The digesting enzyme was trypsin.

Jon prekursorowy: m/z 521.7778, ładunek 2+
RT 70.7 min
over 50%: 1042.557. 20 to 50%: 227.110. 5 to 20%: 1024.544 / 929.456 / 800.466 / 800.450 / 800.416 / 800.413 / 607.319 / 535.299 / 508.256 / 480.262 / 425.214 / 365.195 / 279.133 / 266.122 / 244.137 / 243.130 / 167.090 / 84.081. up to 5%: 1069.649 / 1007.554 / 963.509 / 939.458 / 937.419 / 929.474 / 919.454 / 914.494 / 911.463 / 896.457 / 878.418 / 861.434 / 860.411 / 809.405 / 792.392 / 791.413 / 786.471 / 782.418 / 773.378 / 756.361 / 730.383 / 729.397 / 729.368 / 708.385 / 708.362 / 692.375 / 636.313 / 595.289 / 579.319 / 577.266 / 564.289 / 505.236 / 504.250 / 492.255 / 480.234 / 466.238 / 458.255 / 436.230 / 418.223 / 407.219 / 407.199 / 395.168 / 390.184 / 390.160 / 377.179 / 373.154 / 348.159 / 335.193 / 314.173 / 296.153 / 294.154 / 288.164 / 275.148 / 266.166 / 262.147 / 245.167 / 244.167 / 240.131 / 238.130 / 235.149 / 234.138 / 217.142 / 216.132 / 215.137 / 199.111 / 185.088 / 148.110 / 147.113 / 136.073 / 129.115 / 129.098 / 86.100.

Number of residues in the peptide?
9 residues in total.

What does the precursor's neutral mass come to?
A neutral mass of 1041.541 Da follows from (m/z − 1.00728) × 2.

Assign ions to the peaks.
y1 (147.11) | y3 (335.19) | y5 (535.30) | y6 (729.40) | y6++ (365.20) | y7 (800.42) | y8 (929.47) | b2 (243.13) | b3 (314.17) | b4 (508.26) | b5 (607.32) | b6 (708.36) | b7 (809.41) | b8 (896.46) | y2-H2O (216.13) | y4-H2O (418.22) | y7-H2O (782.42) | y8-H2O (911.46) | b7-H2O (791.41) | a2 (215.14) | parent (1042.56) | internal EAH(cam) (395.17) | internal AH(cam)VT (466.24) | imm. K-NH3 (84.08)

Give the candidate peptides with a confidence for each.
LEAH(cam)VTTSK
Estimated confidence: highly likely, 90%
Next best: n/a

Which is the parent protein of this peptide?
SabA N-terminal extracellular adhesion domain-containing protein (CV728_01540, A0A518YF74, Helicobacter pylori), residues 212 to 220 (other genes whose proteins hold it: 25).

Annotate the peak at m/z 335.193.
m/z 335.193: y3, the last 3 residues (TSK), charge 1+.

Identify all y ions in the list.
y1, y3, y5, y6, y7 and y8.

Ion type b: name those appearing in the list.
b2, b3, b4, b5, b6, b7 and b8.